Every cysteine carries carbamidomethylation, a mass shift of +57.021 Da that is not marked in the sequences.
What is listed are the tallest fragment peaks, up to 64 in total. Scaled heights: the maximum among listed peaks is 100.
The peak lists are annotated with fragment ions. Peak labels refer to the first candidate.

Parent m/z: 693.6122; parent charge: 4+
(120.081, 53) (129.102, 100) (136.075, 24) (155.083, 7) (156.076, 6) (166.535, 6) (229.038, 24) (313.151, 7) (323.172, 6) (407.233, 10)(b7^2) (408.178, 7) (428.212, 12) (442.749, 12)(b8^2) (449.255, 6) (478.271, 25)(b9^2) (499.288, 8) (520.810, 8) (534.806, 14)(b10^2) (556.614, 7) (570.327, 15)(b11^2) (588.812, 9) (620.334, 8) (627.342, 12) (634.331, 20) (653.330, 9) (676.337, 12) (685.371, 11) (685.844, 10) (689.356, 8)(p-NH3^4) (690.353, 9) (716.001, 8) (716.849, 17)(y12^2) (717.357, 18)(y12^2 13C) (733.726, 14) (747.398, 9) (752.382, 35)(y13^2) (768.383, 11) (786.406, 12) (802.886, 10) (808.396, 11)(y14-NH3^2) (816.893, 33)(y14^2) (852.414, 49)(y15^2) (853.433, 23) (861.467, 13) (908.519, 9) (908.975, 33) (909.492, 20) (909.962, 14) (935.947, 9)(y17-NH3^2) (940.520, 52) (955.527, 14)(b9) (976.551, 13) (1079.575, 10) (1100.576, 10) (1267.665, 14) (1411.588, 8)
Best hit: KSLREAQAALAEAQEDLESERVART - strong, 90%
Formula: C114H195N37O43 | Monoisotopic mass: 2770.4209 Da | Intensity explained: 29% | Backbone bonds with an ion: 7 of 24 | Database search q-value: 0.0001 | Species: Homo sapiens

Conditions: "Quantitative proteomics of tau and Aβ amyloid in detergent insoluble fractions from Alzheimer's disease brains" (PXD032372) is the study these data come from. Organism of origin: Homo sapiens. The sample: material: frontal cortex; clinical group: Alzheimer's disease. Digestion protease: Lys-N. The fragmentation method was HCD, and the measurements were made on Orbitrap Eclipse.